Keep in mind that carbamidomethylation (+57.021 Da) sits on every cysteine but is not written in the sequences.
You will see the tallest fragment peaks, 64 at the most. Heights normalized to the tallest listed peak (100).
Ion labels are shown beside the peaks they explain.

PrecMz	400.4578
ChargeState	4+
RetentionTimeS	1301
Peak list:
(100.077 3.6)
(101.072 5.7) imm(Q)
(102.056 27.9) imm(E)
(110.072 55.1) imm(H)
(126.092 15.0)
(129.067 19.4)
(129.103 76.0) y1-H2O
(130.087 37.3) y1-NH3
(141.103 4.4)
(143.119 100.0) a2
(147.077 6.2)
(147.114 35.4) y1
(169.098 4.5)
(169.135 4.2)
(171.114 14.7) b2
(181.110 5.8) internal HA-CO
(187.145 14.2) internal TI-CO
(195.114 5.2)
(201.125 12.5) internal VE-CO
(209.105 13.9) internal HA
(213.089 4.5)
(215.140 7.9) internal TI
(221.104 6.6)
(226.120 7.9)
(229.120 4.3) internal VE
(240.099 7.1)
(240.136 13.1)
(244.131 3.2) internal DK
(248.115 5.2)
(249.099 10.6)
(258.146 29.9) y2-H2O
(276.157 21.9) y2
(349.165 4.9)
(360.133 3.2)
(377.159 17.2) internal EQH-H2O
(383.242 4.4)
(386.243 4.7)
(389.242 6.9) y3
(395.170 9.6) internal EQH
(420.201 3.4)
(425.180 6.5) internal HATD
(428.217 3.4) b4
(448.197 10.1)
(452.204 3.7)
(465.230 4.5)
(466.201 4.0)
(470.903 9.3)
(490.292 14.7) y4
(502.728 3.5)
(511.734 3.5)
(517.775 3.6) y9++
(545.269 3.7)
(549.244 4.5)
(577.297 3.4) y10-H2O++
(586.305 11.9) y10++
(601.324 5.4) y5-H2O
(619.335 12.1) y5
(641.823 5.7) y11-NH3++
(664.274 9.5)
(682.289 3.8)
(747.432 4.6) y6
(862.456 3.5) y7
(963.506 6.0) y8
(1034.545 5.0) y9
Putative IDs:
1. AVEQHATDKETIEK: high, 99%
Calculated mass: 1597.7948 Da
Mass error: +4.6 ppm
Bond coverage: 11 of 13
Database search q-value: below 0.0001
Neutral mass: 1597.802 Da

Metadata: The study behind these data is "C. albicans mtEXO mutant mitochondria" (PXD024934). The biological material was derived from Candida albicans. Digestion of the proteins employed trypsin. The measurements used LTQ Orbitrap Elite as the mass spectrometer and HCD for fragmentation.